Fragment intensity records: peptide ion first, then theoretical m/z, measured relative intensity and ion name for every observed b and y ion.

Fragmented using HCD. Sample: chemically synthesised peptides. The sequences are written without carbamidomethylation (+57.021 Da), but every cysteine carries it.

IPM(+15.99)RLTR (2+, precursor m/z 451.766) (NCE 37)
175.119 [100] (y1)
211.144 [11] (b2)
273.180 [21] (y4 2+)
276.167 [16] (y2)
314.186 [3] (b5 2+)
389.251 [37] (y3)
395.224 [24] (y6 2+)
514.281 [3] (b4)

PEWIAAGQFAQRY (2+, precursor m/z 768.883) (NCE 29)
227.103 [76] (b2)
338.182 [7] (y2)
413.182 [93] (b3)
466.241 [6] (y3)
526.266 [23] (b4)
537.278 [10] (y4)
597.303 [15] (b5)
655.836 [4] (y11 2+)
668.340 [9] (b6)
678.346 [4] (b12 2+)
684.346 [12] (y5)
725.362 [3] (b7)
812.405 [7] (y6)
853.420 [2] (b8)
869.426 [53] (y7)
940.464 [59] (y8)
1011.501 [100] (y9)
1124.585 [33] (y10)
1310.664 [28] (y11)
1439.707 [6] (y12)

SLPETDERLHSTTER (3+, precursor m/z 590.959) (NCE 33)
175.119 [7] (y1)
201.123 [8] (b2)
500.270 [5] (y8 2+)
506.257 [2] (y4)
564.791 [39] (y9 2+)
593.289 [5] (y5)
622.305 [6] (y10 2+)
672.829 [52] (y11 2+)
730.348 [2] (y6)
737.350 [44] (y12 2+)
785.876 [100] (y13 2+)
843.432 [2] (y7)

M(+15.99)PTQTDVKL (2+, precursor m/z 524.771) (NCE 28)
132.102 [14] (y1)
245.095 [51] (b2)
260.197 [83] (y2)
346.143 [10] (b3)
359.265 [100] (y3)
402.727 [6] (y7 2+)
451.253 [27] (y8 2+)
459.223 [13] (b8 2+)
474.202 [11] (b4)
474.292 [20] (y4)
575.249 [6] (b5)
575.340 [36] (y5)
690.276 [90] (b6)
703.398 [21] (y6)
789.345 [75] (b7)
804.446 [46] (y7)
901.499 [38] (y8)
917.440 [4] (b8)

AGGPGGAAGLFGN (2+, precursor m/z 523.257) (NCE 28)
129.066 [2] (b2)
133.061 [99] (y1)
186.087 [4] (b3)
190.082 [100] (y2)
283.140 [4] (b4)
337.151 [76] (y3)
340.162 [9] (b5)
397.183 [14] (b6)
468.220 [25] (b7)
507.256 [14] (y5)
539.257 [19] (b8)
578.293 [21] (y6)
596.279 [15] (b9)
706.352 [3] (y8)
709.363 [57] (b10)
856.431 [30] (b11)
860.426 [5] (y10)
913.453 [22] (b12)

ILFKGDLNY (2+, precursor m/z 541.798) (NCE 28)
182.081 [79] (y1)
227.175 [64] (b2)
296.124 [17] (y2)
374.244 [4] (b3)
394.239 [1] (b7 2+)
409.208 [1] (y3)
451.261 [5] (b8 2+)
485.256 [2] (y8 2+)
502.339 [3] (b4)
559.360 [1] (b5)
581.257 [2] (y5)
674.387 [13] (b6)
709.352 [9] (y6)
787.471 [32] (b7)
856.420 [100] (y7)
901.514 [35] (b8)
969.504 [25] (y8)

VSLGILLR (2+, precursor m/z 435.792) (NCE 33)
175.119 [28] (y1)
187.108 [18] (b2)
288.203 [9] (y2)
401.287 [12] (y3)
514.371 [11] (y4)
571.393 [100] (y5)
684.477 [62] (y6)
771.509 [69] (y7)

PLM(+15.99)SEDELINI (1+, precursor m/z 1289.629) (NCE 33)
211.144 [33] (b2)
358.180 [100] (b3)
445.212 [25] (b4)
574.254 [61] (b5)
689.281 [78] (b6)
818.324 [79] (b7)
931.408 [63] (b8)
1044.492 [13] (b9)
1158.535 [4] (b10)